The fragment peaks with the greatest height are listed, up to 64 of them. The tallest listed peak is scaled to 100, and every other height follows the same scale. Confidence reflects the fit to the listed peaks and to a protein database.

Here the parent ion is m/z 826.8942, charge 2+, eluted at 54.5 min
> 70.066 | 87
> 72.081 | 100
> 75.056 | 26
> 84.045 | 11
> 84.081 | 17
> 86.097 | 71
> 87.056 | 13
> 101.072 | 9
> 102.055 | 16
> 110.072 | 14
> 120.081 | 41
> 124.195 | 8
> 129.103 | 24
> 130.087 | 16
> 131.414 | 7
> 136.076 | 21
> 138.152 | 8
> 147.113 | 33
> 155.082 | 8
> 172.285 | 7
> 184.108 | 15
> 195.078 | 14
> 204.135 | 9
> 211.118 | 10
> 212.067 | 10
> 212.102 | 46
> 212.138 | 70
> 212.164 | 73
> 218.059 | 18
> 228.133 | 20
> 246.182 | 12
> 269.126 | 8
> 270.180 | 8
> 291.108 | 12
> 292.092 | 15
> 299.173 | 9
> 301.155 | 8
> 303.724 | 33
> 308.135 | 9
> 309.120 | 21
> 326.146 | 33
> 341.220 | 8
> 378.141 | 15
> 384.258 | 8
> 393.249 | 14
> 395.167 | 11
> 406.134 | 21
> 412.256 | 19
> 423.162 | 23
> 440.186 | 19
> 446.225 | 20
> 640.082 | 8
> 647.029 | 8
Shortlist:
1) NPNNPGNAGGYGFFVK (90%)
Modifications: none
Error: -0.3 ppm
Bond coverage: 6 of 15
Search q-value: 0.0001
Stretches of unproven order: N1-P2, P5-F13
Peaks accounted for:
> 70.066 | 87 imm. P
> 72.081 | 100 imm. V
> 75.056 | 26 unknown
> 84.045 | 11 unknown
> 84.081 | 17 imm. K-NH3
> 86.097 | 71 unknown
> 87.056 | 13 a1
> 101.072 | 9 unknown
> 102.055 | 16 unknown
> 110.072 | 14 unknown
> 120.081 | 41 imm. F
> 124.195 | 8 unknown
> 129.103 | 24 y1-H2O
> 130.087 | 16 y1-NH3
> 131.414 | 7 unknown
> 136.076 | 21 imm. Y
> 138.152 | 8 unknown
> 147.113 | 33 y1
> 155.082 | 8 internal PG
> 172.285 | 7 unknown
> 184.108 | 15 a2
> 195.078 | 14 b2-NH3
> 204.135 | 9 unknown
> 211.118 | 10 unknown
> 212.067 | 10 unknown
> 212.102 | 46 b2
> 212.138 | 70 unknown
> 212.164 | 73 unknown
> 218.059 | 18 unknown
> 228.133 | 20 unknown
> 246.182 | 12 y2
> 269.126 | 8 internal NPG
> 270.180 | 8 unknown
> 291.108 | 12 unknown
> 292.092 | 15 unknown
> 299.173 | 9 unknown
> 301.155 | 8 unknown
> 303.724 | 33 unknown
> 308.135 | 9 b3-H2O
> 309.120 | 21 b3-NH3
> 326.146 | 33 b3
> 341.220 | 8 unknown
> 378.141 | 15 unknown
> 384.258 | 8 unknown
> 393.249 | 14 y3
> 395.167 | 11 unknown
> 406.134 | 21 unknown
> 412.256 | 19 unknown
> 423.162 | 23 b4-NH3
> 440.186 | 19 b4
> 446.225 | 20 unknown
> 640.082 | 8 unknown
> 647.029 | 8 unknown

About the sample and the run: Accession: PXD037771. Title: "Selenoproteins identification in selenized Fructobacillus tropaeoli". Derived from Fructobacillus tropaeoli. The sample: strain: CRL 2034; material: cell-free extract; medium: MRSf; time: 24 h growth; extract: size-exclusion chromatography selenium peak fraction, trypsin digest. Enzyme: trypsin. Note that the data were acquired on Q Exactive HF with HCD fragmentation.